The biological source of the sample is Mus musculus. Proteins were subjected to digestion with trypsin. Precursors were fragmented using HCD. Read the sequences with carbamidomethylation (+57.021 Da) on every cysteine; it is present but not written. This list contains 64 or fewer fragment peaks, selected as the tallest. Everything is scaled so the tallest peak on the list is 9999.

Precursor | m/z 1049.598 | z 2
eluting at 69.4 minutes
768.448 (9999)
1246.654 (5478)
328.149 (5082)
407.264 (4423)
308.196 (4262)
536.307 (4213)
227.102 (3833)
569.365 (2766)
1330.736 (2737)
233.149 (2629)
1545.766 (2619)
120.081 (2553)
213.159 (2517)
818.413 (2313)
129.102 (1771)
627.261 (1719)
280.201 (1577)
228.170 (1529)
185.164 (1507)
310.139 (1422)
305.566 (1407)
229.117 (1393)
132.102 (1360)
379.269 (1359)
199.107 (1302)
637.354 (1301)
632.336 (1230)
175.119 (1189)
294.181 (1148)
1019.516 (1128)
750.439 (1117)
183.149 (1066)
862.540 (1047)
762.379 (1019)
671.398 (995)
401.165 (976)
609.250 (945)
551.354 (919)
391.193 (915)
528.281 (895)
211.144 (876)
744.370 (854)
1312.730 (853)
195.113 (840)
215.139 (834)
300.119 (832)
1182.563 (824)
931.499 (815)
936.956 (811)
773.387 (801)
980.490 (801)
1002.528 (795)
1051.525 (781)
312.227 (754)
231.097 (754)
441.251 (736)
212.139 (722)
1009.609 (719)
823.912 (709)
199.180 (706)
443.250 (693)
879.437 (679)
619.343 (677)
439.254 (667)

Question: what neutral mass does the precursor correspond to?
By the relation M = (m/z − 1.00728) × 2, M is 2097.181 Da.

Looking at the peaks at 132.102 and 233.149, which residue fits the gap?
Delta = 101.047; match: threonine (T) (residue mass 101.048).

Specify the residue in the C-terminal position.
Leucine or isoleucine, i.e. L/I.

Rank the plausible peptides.
VIVKEPPVFSSFPPIVETL (prob. 0.99)

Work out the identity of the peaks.
132.10 → y1
233.15 → y2
671.40 → y6
768.45 → y7
213.16 → b2
312.23 → b3
569.37 → b5
862.54 → b8
1009.61 → b9
1330.74 → b12
215.14 → y2-H2O
443.25 → y4-H2O
750.44 → y7-H2O
551.35 → b5-H2O
1312.73 → b12-H2O
185.16 → a2
294.18 → int. PPV
308.20 → int. PPI
407.26 → int. PPIV
439.25 → int. PIVE
441.25 → int. PPVF
528.28 → int. PPVFS
536.31 → int. PPIVE
637.35 → int. PPIVET
120.08 → Imm-F

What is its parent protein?
Titin (Ttn, A2ASS6), residues 6399 to 6417.